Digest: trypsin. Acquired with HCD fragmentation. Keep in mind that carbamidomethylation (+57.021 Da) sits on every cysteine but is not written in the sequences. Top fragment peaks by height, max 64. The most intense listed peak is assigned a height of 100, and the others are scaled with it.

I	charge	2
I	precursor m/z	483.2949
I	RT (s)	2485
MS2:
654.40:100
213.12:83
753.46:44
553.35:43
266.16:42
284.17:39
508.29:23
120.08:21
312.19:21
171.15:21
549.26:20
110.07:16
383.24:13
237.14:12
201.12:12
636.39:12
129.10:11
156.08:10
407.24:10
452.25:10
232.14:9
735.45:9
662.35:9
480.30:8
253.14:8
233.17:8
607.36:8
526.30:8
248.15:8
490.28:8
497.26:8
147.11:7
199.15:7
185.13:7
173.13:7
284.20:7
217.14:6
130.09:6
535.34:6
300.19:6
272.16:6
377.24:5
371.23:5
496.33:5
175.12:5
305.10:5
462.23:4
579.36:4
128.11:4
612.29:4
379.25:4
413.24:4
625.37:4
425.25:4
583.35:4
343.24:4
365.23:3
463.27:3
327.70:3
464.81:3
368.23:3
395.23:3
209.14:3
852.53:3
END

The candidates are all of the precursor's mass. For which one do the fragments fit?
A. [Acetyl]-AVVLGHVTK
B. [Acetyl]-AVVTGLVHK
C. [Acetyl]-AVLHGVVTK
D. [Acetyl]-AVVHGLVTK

B ([Acetyl]-AVVTGLVHK). Matches (b and y ions) = 8 for A, 14 for B, 6 for C and 8 for D.

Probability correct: 99%
Peak labels: 110.07 -> immonium H, 129.10 -> y1-H2O, 130.09 -> y1-NH3, 147.11 -> y1, 171.15 -> int VV-CO, 173.13 -> int VT-CO, 185.13 -> a2, 199.15 -> int VV, 201.12 -> int VT, 209.14 -> int VH-CO, 213.12 -> b2, 237.14 -> int VH, 266.16 -> y2-H2O, 272.16 -> int TGL, 284.17 -> y2, 284.20 -> a3, 300.19 -> int VVT, 312.19 -> b3, 327.70 -> y6^2, 365.23 -> y3-H2O, 368.23 -> y7-H2O^2, 371.23 -> int VTGL, 377.24 -> y7^2, 383.24 -> y3, 395.23 -> b4-H2O, 407.24 -> int GLVH, 413.24 -> b4, 452.25 -> b5-H2O, 496.33 -> y4, 553.35 -> y5, 583.35 -> b6, 636.39 -> y6-H2O, 654.40 -> y6, 735.45 -> y7-H2O, 753.46 -> y7, 852.53 -> y8